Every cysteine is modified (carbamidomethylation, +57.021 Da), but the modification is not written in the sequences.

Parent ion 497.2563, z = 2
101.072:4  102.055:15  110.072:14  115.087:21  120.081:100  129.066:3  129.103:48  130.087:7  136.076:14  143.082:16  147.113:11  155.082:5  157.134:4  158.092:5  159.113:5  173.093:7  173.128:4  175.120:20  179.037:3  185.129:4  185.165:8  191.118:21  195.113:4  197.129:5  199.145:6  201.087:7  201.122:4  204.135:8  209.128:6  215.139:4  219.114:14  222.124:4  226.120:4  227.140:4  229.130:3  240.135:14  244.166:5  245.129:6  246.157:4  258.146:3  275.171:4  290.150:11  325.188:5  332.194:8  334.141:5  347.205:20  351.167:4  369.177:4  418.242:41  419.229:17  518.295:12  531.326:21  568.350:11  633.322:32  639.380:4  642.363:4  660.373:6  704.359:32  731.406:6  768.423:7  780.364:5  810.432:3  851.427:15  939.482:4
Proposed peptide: AAFADVSGAGK [99%]
Formula: C43H68N12O15 | Error: +5.4 ppm | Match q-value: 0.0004 | Measured neutral mass: 992.498 Da
Fragment matches:
101.072:4 [internal GA-CO]  102.055:15 [unassigned]  110.072:14 [unassigned]  115.087:21 [a2]  120.081:100 [immonium F]  129.066:3 [internal GA]  129.103:48 [y1-H2O]  130.087:7 [y1-NH3]  136.076:14 [unassigned]  143.082:16 [b2]  147.113:11 [y1]  155.082:5 [unassigned]  157.134:4 [unassigned]  158.092:5 [unassigned]  159.113:5 [unassigned]  173.093:7 [unassigned]  173.128:4 [unassigned]  175.120:20 [unassigned]  179.037:3 [unassigned]  185.129:4 [unassigned]  185.165:8 [unassigned]  191.118:21 [internal AF-CO]  195.113:4 [unassigned]  197.129:5 [unassigned]  199.145:6 [unassigned]  201.087:7 [unassigned]  201.122:4 [unassigned]  204.135:8 [y2]  209.128:6 [unassigned]  215.139:4 [unassigned]  219.114:14 [internal AF]  222.124:4 [unassigned]  226.120:4 [unassigned]  227.140:4 [unassigned]  229.130:3 [unassigned]  240.135:14 [unassigned]  244.166:5 [unassigned]  245.129:6 [unassigned]  246.157:4 [unassigned]  258.146:3 [y3-NH3]  275.171:4 [y3]  290.150:11 [b3]  325.188:5 [unassigned]  332.194:8 [y4]  334.141:5 [internal FAD]  347.205:20 [unassigned]  351.167:4 [unassigned]  369.177:4 [unassigned]  418.242:41 [unassigned]  419.229:17 [y5]  518.295:12 [y6]  531.326:21 [unassigned]  568.350:11 [unassigned]  633.322:32 [y7]  639.380:4 [unassigned]  642.363:4 [unassigned]  660.373:6 [unassigned]  704.359:32 [y8]  731.406:6 [unassigned]  768.423:7 [unassigned]  780.364:5 [unassigned]  810.432:3 [unassigned]  851.427:15 [y9]  939.482:4 [unassigned]

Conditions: Enzyme used for proteolysis: trypsin. Note that the data were acquired on Q Exactive with HCD fragmentation.